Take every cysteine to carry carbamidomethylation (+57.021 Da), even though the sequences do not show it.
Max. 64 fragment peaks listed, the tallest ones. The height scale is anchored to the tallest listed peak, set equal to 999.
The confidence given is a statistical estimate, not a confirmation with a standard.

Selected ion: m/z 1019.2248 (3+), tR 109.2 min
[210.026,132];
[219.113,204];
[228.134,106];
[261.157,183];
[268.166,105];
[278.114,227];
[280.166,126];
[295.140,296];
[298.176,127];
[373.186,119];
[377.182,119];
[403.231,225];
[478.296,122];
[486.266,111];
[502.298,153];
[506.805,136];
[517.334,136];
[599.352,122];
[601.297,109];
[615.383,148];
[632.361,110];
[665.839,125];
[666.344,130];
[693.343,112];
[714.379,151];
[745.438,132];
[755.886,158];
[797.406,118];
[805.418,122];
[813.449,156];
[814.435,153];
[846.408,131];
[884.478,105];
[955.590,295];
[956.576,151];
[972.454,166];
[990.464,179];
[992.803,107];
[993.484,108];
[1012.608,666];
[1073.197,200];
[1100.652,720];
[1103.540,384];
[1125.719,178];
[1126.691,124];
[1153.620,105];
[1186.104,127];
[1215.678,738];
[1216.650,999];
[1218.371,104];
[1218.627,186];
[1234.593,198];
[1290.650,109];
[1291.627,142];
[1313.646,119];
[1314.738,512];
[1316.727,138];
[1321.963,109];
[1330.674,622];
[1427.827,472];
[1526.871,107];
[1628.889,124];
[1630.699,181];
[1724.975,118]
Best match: KAMEGTIDGSLINPTVIVDPFQILVAANK via the M+1 peak
ID confidence: 90%
Lower-ranked matches: none in contention
Modifications: none
Chemical formula: C137H228N34O42S
Calculated mass: 3053.6471 Da
Explained intensity: 47%
Protein's organism: Homo sapiens
Measured neutral mass: 3054.653 Da (M+1 peak)
Peaks accounted for: [(228.134, "IN internal"), (261.157, "y2"), (280.166, "PTV-H2O internal"), (298.176, "PTV internal"), (373.186, "PFQ internal"), (403.231, "y4"), (502.298, "y5"), (615.383, "y6"), (665.839, "b13 2+"), (666.344, "b13 2+ M+1"), (755.886, "b15-H2O 2+"), (805.418, "b16-H2O 2+"), (814.435, "b16 2+"), (846.408, "b8"), (972.454, "b10-H2O"), (990.464, "b10"), (1100.652, "y10"), (1103.540, "b11"), (1215.678, "y11"), (1313.646, "b13-NH3"), (1314.738, "y12"), (1330.674, "b13"), (1427.827, "y13"), (1526.871, "y14"), (1724.975, "y16")]

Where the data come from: The biological material was derived from Homo sapiens. Digestion was done with trypsin. Dissociation method: HCD.